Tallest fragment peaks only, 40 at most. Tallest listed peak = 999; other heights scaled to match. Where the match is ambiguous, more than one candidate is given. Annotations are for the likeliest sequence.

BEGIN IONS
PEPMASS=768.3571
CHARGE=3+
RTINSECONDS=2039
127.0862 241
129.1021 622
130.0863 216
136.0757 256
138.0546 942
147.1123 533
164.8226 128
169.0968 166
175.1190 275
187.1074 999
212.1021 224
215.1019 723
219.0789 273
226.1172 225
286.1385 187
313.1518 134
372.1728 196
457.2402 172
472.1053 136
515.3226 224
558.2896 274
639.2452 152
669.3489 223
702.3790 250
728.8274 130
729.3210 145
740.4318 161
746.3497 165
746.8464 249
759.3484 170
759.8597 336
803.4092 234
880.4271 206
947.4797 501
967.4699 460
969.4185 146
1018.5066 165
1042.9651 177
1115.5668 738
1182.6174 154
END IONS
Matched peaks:
  187.1074 a2
  1115.5668 y12
  215.1019 b2
  129.1021 y1-H2O
  147.1123 y1
  947.4797 y10
  558.2896 y12++
  702.3790 y7
  226.1172 int. PAG
  130.0863 y1-NH3
  286.1385 b3
  1018.5066 y11
  313.1518 int. PAGS
Sequence: DVAGGGDGVQM[Oxidation]ANPAGSTGGVNLDK - fairly confident, 90%
Modified residues: oxidation on M11
Precursor mass error: -0.0 ppm
Explained intensity: 47%
Bonds covered: 7 of 24
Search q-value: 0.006
Protein match: Syntaxin-121 (SYP121, Q9ZSD4)
Protein positions: 22-46
Species: Arabidopsis thaliana
Order taken from the database: D1-V2, G4-N13, G16-T18, G19-D24

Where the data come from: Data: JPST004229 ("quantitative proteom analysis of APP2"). The analysed material came from Arabidopsis thaliana. The study examines how Rubisco large subunit (RbcL) in Arabidopsis is processed at its N-terminus by chloroplast aminopeptidases (MetAP1C, AMPP2) and the acetyltransferase GNAT7. It asks how disrupting this pathway affects Rubisco assembly, stimulation and stability. This dataset is a quantitative proteome analysis related to AMPP2. The proteins had been digested by trypsin. The measurements used Orbitrap Exploris 480 as the mass spectrometer and HCD for fragmentation.